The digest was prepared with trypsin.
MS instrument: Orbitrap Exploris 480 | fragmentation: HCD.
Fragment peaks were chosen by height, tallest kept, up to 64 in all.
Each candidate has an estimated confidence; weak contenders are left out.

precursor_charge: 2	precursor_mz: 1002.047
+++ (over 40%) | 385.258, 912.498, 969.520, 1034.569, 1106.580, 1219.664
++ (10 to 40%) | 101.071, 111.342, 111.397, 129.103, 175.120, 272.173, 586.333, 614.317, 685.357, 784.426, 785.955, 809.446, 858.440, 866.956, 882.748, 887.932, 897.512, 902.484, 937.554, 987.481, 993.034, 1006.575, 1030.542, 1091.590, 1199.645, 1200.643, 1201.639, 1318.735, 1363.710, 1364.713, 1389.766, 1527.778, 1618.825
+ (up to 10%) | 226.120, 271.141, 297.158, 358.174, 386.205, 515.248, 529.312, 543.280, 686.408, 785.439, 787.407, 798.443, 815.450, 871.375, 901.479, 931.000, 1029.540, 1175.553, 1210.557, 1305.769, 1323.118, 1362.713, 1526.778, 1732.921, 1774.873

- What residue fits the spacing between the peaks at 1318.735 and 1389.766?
  The spacing of 71.031 matches alanine (A), whose residue mass is 71.037.

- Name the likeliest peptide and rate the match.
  {"AAKDEVAVLHGPPAFDIPR": "99%"}

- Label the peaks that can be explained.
  * 175.12 = y1
* 272.17 = y2
* 385.26 = y3
* 815.45 = y7
* 912.50 = y8
* 969.52 = y9
* 1106.58 = y10
* 1219.66 = y11
* 1318.74 = y12
* 1389.77 = y13
* 809.45 = y15^2
* 1732.92 = y16
* 866.96 = y16^2
* 931.00 = y17^2
* 386.21 = b4
* 515.25 = b5
* 614.32 = b6
* 685.36 = b7
* 784.43 = b8
* 897.51 = b9
* 1034.57 = b10
* 1091.59 = b11
* 1618.83 = b16
* 858.44 = y16-NH3^2
* 1006.58 = a10
* 993.03 = parent-H2O^2

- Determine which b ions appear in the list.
  b4, b5, b6, b7, b8, b9, b10, b11 and b16.

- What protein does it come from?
  Probable cytosol aminopeptidase (pepA, Q72F03, Nitratidesulfovibrio vulgaris), residues 53 to 71.